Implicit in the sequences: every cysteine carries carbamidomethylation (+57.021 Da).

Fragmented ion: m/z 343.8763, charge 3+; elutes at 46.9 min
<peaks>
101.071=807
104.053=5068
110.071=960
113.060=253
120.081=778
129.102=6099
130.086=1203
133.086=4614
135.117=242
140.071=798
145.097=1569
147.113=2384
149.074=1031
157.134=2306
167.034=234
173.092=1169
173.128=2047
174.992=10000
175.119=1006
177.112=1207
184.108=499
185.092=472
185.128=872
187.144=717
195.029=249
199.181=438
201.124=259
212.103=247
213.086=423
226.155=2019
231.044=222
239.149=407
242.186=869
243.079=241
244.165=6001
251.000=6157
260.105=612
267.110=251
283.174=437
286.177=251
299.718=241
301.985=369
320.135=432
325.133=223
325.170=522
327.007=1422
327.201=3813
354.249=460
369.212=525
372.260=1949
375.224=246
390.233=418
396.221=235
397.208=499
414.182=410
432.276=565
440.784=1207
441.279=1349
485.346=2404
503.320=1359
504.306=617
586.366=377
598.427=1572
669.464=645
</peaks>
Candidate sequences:
#1 MQTALLKPK (prob. 0.99)
Monoisotopic mass: 1028.6052 Da; Mass error: +1.8 ppm; Share of listed intensity explained: 40%; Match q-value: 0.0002; Measured neutral mass: 1028.607 Da
Assignments:
147.113 → y1
244.165 → y2
372.260 → y3
485.346 → y4
598.427 → y5
299.718 → y5++
669.464 → y6
260.105 → b2
129.102 → y1-H2O
130.086 → y1-NH3
226.155 → y2-H2O
354.249 → y3-H2O
440.784 → y8-H2O++
441.279 → y8-NH3++
243.079 → b2-NH3
414.182 → b4-H2O
286.177 → int TAL
101.071 → immonium Q
104.053 → immonium M

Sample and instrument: Digested with trypsin. Spectra were recorded on Q Exactive HF using HCD fragmentation.